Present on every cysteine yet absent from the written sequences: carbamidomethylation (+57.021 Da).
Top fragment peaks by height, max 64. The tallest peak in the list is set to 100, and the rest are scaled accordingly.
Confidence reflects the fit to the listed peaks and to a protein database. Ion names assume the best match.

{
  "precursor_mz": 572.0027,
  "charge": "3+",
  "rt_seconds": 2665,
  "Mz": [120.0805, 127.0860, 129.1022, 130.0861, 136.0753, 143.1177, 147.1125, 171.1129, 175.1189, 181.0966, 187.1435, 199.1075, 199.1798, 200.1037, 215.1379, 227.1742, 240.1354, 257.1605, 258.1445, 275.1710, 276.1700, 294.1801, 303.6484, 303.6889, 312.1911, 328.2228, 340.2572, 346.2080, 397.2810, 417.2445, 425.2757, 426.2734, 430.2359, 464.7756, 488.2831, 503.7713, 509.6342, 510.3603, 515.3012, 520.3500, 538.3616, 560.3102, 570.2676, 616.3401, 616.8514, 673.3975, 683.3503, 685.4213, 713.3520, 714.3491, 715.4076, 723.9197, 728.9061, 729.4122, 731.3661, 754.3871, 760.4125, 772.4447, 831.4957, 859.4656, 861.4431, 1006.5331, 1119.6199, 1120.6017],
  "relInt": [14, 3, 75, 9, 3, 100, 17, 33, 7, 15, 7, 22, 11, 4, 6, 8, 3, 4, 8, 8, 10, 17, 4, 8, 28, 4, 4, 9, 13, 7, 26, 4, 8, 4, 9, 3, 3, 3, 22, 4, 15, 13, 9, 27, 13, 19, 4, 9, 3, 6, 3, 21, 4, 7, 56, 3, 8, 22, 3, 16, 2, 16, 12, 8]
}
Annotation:
120.0805 → F immonium
129.1022 → y1-H2O
130.0861 → y1-NH3
143.1177 → a2
147.1125 → y1
171.1129 → b2
181.0966 → int(PT-H2O)
187.1435 → int(TL-CO)
199.1075 → int(PT)
199.1798 → int(LI-CO)
200.1037 → int(AQ)
215.1379 → int(TL)
227.1742 → int(LI)
257.1605 → y2-H2O
258.1445 → y2-NH3
275.1710 → y2
276.1700 → int(FK)
294.1801 → int(IPT-H2O)
312.1911 → int(IPT)
328.2228 → int(TLI)
340.2572 → int(LIL)
346.2080 → y3
417.2445 → y4
425.2757 → int(IPTL)
430.2359 → y9²⁺
488.2831 → y5
503.7713 → y10²⁺
515.3012 → y15³⁺
538.3616 → int(PTLIL)
560.3102 → y11²⁺
616.3401 → y7
616.8514 → y12²⁺
673.3975 → y13²⁺
714.3491 → y8-NH3
715.4076 → y14-NH3²⁺
723.9197 → y14²⁺
731.3661 → y8
772.4447 → y15²⁺
859.4656 → y9
1006.5331 → y10
1119.6199 → y11
Top candidate: GIPTLILFKN(deam)GAAAAQK (0.99)
Elemental formula: C79H132N20O22
Theoretical neutral mass: 1712.9825 Da
Mass error: +2.2 ppm
Bonds covered: 14 of 16
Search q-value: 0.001
Measured neutral mass: 1712.986 Da
Order taken from the database: G1-I2, G11-A12

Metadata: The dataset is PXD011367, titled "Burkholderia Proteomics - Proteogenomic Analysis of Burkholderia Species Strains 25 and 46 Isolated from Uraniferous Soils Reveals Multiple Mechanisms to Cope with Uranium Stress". The origin of the sample is Burkholderia sp. H5.7(2011). Conditions of this sample: strain: SRS-46; genome: SAMN08567954; material: cells; treatment: untreated (no uranium); dose: 0 µM uranium; time: 1 day; medium: 4 M medium with 0.04% yeast extract. Proteolysis: trypsin. Acquisition instrument: Q Exactive.